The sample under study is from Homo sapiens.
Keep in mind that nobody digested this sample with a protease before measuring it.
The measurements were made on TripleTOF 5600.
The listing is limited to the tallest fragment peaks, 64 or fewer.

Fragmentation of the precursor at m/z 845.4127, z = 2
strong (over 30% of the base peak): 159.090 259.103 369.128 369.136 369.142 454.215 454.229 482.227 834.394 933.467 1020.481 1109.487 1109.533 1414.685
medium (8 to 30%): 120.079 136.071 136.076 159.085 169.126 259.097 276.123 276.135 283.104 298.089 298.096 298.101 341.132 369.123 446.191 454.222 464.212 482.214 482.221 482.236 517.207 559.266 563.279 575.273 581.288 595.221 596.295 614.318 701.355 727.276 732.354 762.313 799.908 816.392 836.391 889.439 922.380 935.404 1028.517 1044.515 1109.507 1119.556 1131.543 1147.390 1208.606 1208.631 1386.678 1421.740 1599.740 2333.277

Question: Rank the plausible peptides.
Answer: (pyro)-QDAAIVGYKDSPSVWA
P(correct): 0.99

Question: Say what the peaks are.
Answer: 136.076 -> immonium Y, 159.090 -> immonium W, 276.135 -> y2, 298.101 -> b3, 369.142 -> b4, 454.229 -> a5, 464.212 -> b5-H2O, 482.227 -> b5, 563.279 -> b6-H2O, 581.288 -> b6, 596.295 -> y11-NH3^2, 836.391 -> precursor-H2O^2, 889.439 -> y8, 1044.515 -> b10, 1109.533 -> y10, 1131.543 -> b11, 1208.606 -> y11, 1414.685 -> b14

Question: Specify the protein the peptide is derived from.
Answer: Profilin-1 (PFN1, P07737), residues 18 to 33.